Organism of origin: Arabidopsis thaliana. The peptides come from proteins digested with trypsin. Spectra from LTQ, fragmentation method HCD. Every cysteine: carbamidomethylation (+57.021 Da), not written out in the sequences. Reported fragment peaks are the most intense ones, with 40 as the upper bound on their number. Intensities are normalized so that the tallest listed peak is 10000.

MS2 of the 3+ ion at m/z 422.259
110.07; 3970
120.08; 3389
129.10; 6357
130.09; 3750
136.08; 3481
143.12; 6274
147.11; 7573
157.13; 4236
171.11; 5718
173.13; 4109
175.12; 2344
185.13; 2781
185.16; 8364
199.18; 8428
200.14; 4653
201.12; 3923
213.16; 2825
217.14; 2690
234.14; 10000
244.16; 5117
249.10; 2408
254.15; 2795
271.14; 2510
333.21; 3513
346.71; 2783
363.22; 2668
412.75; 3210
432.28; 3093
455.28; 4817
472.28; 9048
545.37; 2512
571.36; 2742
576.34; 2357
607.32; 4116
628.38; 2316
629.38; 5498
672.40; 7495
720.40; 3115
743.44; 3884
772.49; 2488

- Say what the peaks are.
  imm(H) at 110.07; y1-H2O at 129.10; y1-NH3 at 130.09; y1 at 147.11; a2 at 199.18; y2 at 234.14; y3 at 333.21; y4 at 432.28; y8 2+ at 455.28; y5 at 545.37; y10 2+ at 576.34; b5 at 607.32; b6 at 720.40; y7 at 772.49

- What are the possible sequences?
  IIEHNILVVSK 99%

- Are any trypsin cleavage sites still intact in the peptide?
  No.

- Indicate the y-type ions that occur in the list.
  y1, y2, y3, y4, y5, y7, y8 and y10.

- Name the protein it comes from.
  26S proteasome non-ATPase regulatory subunit 12 homolog A (RPN5A, Q9FIB6), residues 341 to 351; the same sequence is also encoded elsewhere (other genes: 5).

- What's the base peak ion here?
  Ion: y2. m/z: 234.14. Corresponds to the last 2 residues (SK), charge 1+.